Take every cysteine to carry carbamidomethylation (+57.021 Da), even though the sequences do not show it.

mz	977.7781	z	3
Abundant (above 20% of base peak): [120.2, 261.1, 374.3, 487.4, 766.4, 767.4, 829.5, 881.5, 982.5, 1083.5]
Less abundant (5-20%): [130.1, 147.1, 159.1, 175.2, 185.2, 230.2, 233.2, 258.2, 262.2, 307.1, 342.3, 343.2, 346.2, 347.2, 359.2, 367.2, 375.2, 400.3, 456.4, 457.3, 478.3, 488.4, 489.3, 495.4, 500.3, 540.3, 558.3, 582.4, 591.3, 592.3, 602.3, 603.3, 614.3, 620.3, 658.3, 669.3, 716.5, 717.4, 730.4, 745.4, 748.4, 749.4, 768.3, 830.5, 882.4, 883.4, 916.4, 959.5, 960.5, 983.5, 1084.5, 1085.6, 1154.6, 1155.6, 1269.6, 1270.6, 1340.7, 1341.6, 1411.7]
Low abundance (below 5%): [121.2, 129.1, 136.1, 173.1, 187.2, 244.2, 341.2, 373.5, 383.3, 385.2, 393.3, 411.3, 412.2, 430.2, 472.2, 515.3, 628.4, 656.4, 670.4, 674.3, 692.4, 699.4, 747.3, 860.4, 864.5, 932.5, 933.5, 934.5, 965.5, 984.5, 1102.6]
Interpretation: [Acetyl]-AFILDNLSSDDWTAADATTDPSSQGYK, probability 99%
Modified residues: acetylation on the N-terminus
Theoretical neutral mass: 2930.3094 Da
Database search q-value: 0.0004
From protein: Uncharacterized protein (A0A913XHY4)
Organism: Exaiptasia diaphana
Order not fixed by the main ion series: A1-F2, S8-T13, G25-Y26
Matched peaks: [(120.2, "immonium F"), (129.1, "y1-H2O+"), (130.1, "y1-NH3+"), (136.1, "immonium Y"), (147.1, "y1+"), (159.1, "immonium W"), (233.2, "a2+"), (261.1, "b2+"), (346.2, "a3+"), (367.2, "y3+"), (374.3, "b3+"), (375.2, "b3+ isotope"), (478.3, "y4-NH3+"), (487.4, "b4+"), (488.4, "b4+ isotope"), (495.4, "y4+"), (582.4, "y5+"), (602.3, "b5+"), (669.3, "y6+"), (699.4, "b6-NH3+"), (716.5, "b6+"), (766.4, "y7+"), (767.4, "y7+ isotope"), (829.5, "b7+"), (830.5, "b7+ isotope"), (864.5, "y8-NH3+"), (881.5, "y8+"), (882.4, "y8+ isotope"), (982.5, "y9+"), (983.5, "y9+ isotope"), (1083.5, "y10+"), (1084.5, "y10+ isotope"), (1154.6, "y11+"), (1155.6, "y11+ isotope"), (1269.6, "y12+"), (1270.6, "y12+ isotope"), (1340.7, "y13+"), (1341.6, "y13+ isotope"), (1411.7, "y14+")]

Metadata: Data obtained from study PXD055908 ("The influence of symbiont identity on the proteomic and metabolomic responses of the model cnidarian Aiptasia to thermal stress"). Taxon: Exaiptasia diaphana. Proteolytic enzyme: trypsin. For these measurements the instrument was Orbitrap Fusion Lumos and fragmentation was done by HCD. Fragment masses are of low resolution, good to about 0.5 m/z.